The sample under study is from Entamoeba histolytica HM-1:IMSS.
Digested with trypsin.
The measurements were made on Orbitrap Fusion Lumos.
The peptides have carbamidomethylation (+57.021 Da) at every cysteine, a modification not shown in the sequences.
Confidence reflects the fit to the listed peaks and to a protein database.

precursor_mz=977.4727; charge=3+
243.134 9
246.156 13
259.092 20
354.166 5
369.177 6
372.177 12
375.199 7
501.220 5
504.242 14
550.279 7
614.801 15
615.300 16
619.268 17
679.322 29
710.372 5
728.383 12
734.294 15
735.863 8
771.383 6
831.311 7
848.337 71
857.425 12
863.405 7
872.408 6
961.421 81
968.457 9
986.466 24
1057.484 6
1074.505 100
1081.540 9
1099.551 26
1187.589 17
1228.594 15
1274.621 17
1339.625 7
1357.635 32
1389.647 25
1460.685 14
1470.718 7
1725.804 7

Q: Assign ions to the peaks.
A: y2 = 246.156; y3 = 375.199; y4 = 504.242; y5 = 619.268; y6 = 734.294; y7 = 848.337; y8 = 961.421; y9 = 1074.505; y10 = 1187.589; y11 = 1274.621; y12 = 1389.647; y13 = 1460.685; b5 = 615.300; b6 = 728.383; b7 = 857.425; b8 = 986.466; b9 = 1099.551; b9++ = 550.279; b10 = 1228.594; b10++ = 614.801; b11 = 1357.635; b11++ = 679.322; b12 = 1470.718; b12++ = 735.863; b13++ = 771.383; b15++ = 872.408; y7-NH3 = 831.311; y9-NH3 = 1057.484; b6-H2O = 710.372; b8-H2O = 968.457; b9-H2O = 1081.540; b11-H2O = 1339.625; b15-H2O = 1725.804; b15-H2O++ = 863.405; internal EI = 243.134; internal EE = 259.092; internal EIE-H2O = 354.166; internal EIE = 372.177; internal EIEE = 501.220

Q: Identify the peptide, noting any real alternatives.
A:
- EDLKEIEEIEELADSIILNDDEEAR 0.99

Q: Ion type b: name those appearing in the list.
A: b5, b6, b7, b8, b9, b10, b11, b12, b13 and b15.

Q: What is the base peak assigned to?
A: That's y9 at m/z 1074.505, in other words the last 9 residues (ILNDDEEAR), charge 1+.

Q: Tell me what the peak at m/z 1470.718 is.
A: The peak at m/z 1470.718 is the ion b12, which here means the first 12 residues (EDLKEIEEIEEL), charge 1+.

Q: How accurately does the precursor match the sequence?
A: The deviation from the calculated m/z of 977.4715 is +1.2 ppm.